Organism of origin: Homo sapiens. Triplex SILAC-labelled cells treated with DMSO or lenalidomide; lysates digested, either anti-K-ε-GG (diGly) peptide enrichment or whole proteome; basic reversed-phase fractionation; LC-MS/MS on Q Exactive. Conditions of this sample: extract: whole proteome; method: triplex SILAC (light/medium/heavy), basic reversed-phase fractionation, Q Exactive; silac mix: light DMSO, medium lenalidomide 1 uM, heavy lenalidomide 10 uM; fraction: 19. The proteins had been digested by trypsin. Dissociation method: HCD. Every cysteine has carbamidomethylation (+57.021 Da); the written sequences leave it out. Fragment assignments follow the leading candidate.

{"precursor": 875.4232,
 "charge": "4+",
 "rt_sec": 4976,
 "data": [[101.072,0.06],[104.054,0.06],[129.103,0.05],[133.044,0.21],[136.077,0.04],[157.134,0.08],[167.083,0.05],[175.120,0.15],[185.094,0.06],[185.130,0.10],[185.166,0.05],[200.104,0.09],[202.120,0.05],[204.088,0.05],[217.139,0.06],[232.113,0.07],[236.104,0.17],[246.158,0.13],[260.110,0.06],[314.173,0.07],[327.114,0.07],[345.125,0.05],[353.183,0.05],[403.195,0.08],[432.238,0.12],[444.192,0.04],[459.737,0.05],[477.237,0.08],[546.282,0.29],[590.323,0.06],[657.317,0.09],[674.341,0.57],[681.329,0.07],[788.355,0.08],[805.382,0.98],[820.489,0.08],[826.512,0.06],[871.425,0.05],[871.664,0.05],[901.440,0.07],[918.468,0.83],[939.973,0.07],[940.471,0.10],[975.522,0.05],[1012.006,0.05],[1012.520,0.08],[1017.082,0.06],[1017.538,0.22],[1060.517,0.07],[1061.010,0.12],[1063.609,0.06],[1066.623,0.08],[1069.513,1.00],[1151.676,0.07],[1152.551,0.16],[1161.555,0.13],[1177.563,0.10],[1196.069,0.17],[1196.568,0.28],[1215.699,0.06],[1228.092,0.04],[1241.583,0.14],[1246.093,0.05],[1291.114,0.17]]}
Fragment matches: 101.072 [imm(Q)], 104.054 [imm(M)], 133.044 [imm(C(cam))], 136.077 [imm(Y)], 157.134 [a2], 167.083 [int PS-H2O], 175.120 [y1], 185.094 [int PS], 185.130 [b2], 232.113 [int CV-CO], 246.158 [y2], 260.110 [int CV], 314.173 [b3], 327.114 [int PSC-H2O], 345.125 [int PSC], 403.195 [y6²⁺], 432.238 [y3], 444.192 [int PSCV], 459.737 [y7²⁺], 477.237 [b4], 546.282 [y4], 590.323 [b5], 657.317 [y5-NH3], 674.341 [y5], 681.329 [y11²⁺], 788.355 [y6-NH3], 805.382 [y6], 901.440 [y7-NH3], 918.468 [y7], 939.973 [b15²⁺], 940.471 [b15²⁺+i], 975.522 [b8], 1012.006 [b17²⁺], 1017.538 [y8], 1060.517 [b18-H2O²⁺], 1061.010 [b18-H2O²⁺+i], 1069.513 [b18²⁺], 1152.551 [b20-H2O²⁺], 1161.555 [b20²⁺], 1177.563 [y9], 1241.583 [b21²⁺], 1291.114 [b22²⁺]
Match: ALEYLKQEVEERFNESGDPSCVIMQNWAR (almost certain, 99%)
Modified residues: only the fixed ones
Chemical formula: C151H232N42O50S2
Precursor mass error: +8.4 ppm
From protein: Spliceosome associated factor 3, U4/U6 recycling protein (SART3, Q15020)
Position in protein: 452-480